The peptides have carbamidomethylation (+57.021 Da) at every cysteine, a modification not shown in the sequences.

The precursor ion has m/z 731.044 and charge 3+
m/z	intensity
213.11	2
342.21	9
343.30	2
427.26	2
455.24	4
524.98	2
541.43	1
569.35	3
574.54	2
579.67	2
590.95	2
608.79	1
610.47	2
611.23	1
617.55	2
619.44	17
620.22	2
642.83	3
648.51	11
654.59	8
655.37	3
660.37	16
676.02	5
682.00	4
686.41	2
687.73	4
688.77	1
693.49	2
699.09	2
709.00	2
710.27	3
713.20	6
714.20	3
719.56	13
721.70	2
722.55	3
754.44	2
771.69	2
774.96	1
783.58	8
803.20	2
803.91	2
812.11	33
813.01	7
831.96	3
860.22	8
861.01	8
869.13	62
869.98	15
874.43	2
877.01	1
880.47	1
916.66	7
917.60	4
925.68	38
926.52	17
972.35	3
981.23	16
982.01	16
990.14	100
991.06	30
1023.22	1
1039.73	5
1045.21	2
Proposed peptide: IVEINGTNIGNENHQQVVGR
Conf.: high, 99%
Not ruled out: none in contention
Modifications: none; Theoretical neutral mass: 2190.1141 Da; Backbone bonds with an ion: 9 of 19; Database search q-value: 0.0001; Measured neutral mass: 2190.110 Da; Order not fixed by the main ion series: T7-I9, N11-H14, Q15-R20
Peaks accounted for: y18 2+ = 990.14; y16 2+ = 869.13; y17 2+ = 925.68; y15 2+ = 812.11; y11 2+ = 619.44; y18 3+ = 660.37; b3 = 342.21; y16-H2O 2+ = 860.22; y14 2+ = 783.58; y19 2+ = 1039.73; b4 = 455.24; b5 = 569.35; b2 = 213.11; y10 2+ = 590.95; y6 = 686.41

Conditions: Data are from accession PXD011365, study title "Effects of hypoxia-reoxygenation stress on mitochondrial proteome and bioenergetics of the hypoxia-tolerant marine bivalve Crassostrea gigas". Species of origin: Magallana gigas. Recorded for this sample: material: gill mitochondria; extract: phosphoprotein-enriched mitochondrial proteins. The proteins had been digested by trypsin. The fragment scans are low resolution (about ±0.5 m/z).